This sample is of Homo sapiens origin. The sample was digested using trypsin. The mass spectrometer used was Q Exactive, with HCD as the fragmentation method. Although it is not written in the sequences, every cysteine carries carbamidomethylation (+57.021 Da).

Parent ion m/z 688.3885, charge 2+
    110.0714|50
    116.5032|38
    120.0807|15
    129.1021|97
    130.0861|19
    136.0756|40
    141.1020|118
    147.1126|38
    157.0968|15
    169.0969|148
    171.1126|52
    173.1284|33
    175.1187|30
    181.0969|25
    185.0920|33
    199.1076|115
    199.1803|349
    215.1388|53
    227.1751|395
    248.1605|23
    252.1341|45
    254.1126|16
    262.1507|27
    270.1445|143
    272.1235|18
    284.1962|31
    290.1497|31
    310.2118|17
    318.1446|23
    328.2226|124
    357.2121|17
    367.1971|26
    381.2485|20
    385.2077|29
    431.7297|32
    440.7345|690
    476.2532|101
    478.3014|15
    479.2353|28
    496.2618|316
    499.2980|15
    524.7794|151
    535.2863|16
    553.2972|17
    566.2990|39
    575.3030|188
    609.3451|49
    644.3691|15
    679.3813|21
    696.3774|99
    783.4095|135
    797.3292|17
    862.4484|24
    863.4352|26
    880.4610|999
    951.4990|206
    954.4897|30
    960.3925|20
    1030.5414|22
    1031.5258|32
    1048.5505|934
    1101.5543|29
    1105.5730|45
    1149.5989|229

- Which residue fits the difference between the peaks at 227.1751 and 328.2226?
  The step is 101.0475; threonine (T) has residue mass 101.0477 and matches it.

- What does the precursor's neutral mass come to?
  Using (m/z − 1.00728) × 2, the mass is 1374.762 Da.

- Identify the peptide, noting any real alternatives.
  LITPAPSSLPHSR
Confidence: 0.99

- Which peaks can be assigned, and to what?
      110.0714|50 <imm. H>
    116.5032|38 <?>
    120.0807|15 <?>
    129.1021|97 <?>
    130.0861|19 <?>
    136.0756|40 <?>
    141.1020|118 <int(PA-CO)>
    147.1126|38 <?>
    157.0968|15 <int(PS-CO)>
    169.0969|148 <int(PA)>
    171.1126|52 <int(TP-CO)>
    173.1284|33 <?>
    175.1187|30 <y1>
    181.0969|25 <int(TP-H2O)>
    185.0920|33 <int(PS)>
    199.1076|115 <int(TP)>
    199.1803|349 <a2>
    215.1388|53 <int(IT)>
    227.1751|395 <b2>
    248.1605|23 <?>
    252.1341|45 <int(TPA-H2O)>
    254.1126|16 <int(PSS-H2O)>
    262.1507|27 <y2>
    270.1445|143 <int(TPA)>
    272.1235|18 <int(PSS)>
    284.1962|31 <?>
    290.1497|31 <?>
    310.2118|17 <b3-H2O>
    318.1446|23 <?>
    328.2226|124 <b3>
    357.2121|17 <?>
    367.1971|26 <int(TPAP)>
    381.2485|20 <?>
    385.2077|29 <int(PSSL)>
    431.7297|32 <y8-H2O++>
    440.7345|690 <y8++>
    476.2532|101 <y9++>
    478.3014|15 <b5-H2O>
    479.2353|28 <y4-NH3>
    496.2618|316 <y4>
    499.2980|15 <?>
    524.7794|151 <y10++>
    535.2863|16 <?>
    553.2972|17 <int(PAPSSL)>
    566.2990|39 <y11-H2O++>
    575.3030|188 <y11++>
    609.3451|49 <y5>
    644.3691|15 <?>
    679.3813|21 <parent-H2O++>
    696.3774|99 <y6>
    783.4095|135 <y7>
    797.3292|17 <?>
    862.4484|24 <y8-H2O>
    863.4352|26 <y8-NH3>
    880.4610|999 <y8>
    951.4990|206 <y9>
    954.4897|30 <?>
    960.3925|20 <?>
    1030.5414|22 <y10-H2O>
    1031.5258|32 <y10-NH3>
    1048.5505|934 <y10>
    1101.5543|29 <?>
    1105.5730|45 <?>
    1149.5989|229 <y11>

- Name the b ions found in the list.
  b2 and b3.

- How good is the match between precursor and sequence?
  The theoretical value, m/z 688.3883, yields a relative error of +0.4 ppm.